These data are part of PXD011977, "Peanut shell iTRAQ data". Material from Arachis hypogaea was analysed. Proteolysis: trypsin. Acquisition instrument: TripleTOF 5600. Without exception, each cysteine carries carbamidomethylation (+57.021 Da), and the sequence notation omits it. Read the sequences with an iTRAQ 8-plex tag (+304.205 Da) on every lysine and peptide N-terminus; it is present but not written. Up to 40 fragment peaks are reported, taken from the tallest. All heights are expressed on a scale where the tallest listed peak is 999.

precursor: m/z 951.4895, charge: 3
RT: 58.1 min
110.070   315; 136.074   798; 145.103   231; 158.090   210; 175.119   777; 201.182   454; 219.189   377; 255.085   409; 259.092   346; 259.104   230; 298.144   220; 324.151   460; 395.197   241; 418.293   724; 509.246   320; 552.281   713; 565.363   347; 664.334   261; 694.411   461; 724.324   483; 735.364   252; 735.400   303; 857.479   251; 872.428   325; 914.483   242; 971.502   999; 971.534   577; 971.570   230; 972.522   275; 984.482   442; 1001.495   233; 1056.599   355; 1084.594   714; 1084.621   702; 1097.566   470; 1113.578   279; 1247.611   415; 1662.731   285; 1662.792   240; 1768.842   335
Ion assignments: y1 at 175.119 | y4 at 552.281 | y6 at 724.324 | y8 at 984.482 | y9 at 1097.566 | y15 at 1768.842 | b1 at 418.293 | b2 at 565.363 | b3 at 694.411 | b4 at 857.479 | b5 at 914.483 | b6 at 971.502 | b7 at 1084.594 | y1-NH3 at 158.090 | a7 at 1056.599 | Y immonium at 136.074
Candidates, best first: {"LFEYGGLPPEANYLFLGDYVDR": 0.99}
PTMs: only the fixed ones; Molecular formula: C128[13C]7H194N29[15N]O38; Calculated mass: 2851.4376 Da; Precursor error: +3.2 ppm; Share of listed intensity explained: 51%; Cleavages seen: 12 of 21; Order not fixed by the main ion series: P8-Y13, F15-L16, G17-D18, Y19-D21